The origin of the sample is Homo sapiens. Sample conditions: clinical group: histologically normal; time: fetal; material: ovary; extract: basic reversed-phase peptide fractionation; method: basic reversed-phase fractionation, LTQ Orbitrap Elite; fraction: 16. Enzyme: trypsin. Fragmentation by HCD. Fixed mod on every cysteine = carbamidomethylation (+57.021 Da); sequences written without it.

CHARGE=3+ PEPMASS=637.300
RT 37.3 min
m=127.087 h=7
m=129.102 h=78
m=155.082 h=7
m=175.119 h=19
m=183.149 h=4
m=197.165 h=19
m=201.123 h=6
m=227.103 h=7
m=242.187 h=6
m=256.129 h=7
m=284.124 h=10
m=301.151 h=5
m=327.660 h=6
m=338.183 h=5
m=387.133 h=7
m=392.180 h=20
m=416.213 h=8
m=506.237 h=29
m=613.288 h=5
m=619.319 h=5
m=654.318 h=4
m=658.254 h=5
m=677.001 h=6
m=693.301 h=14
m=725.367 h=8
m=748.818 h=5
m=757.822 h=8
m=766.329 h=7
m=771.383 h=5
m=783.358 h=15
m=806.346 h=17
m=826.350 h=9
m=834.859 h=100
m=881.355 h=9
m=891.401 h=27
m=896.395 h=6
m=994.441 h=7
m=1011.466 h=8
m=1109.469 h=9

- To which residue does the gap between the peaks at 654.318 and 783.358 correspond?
  It works out to 129.040, which fits glutamate (E) (residue mass 129.043).

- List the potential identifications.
  #1 KIGPECVDIDECRYR [secure]

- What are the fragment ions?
  175.119 (y1); 338.183 (y2); 654.318 (y4); 327.660 (y4++); 783.358 (y5); 392.180 (y5++); 1011.466 (y7); 506.237 (y7++); 613.288 (y9++); 693.301 (y10++); 757.822 (y11++); 806.346 (y12++); 834.859 (y13++); 891.401 (y14++); 242.187 (b2); 766.329 (y5-NH3); 881.355 (y6-NH3); 994.441 (y7-NH3); 1109.469 (y8-NH3); 748.818 (y11-H2O++); 826.350 (y13-NH3++); 127.087 (int(GP-CO)); 155.082 (int(GP)); 227.103 (int(PE)); 284.124 (int(GPE)); 387.133 (int(PEC))

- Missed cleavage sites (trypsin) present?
  2, after K1 and R13.

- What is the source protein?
  EGF-containing fibulin-like extracellular matrix protein 2 (EFEMP2, O95967), residues 157 to 171.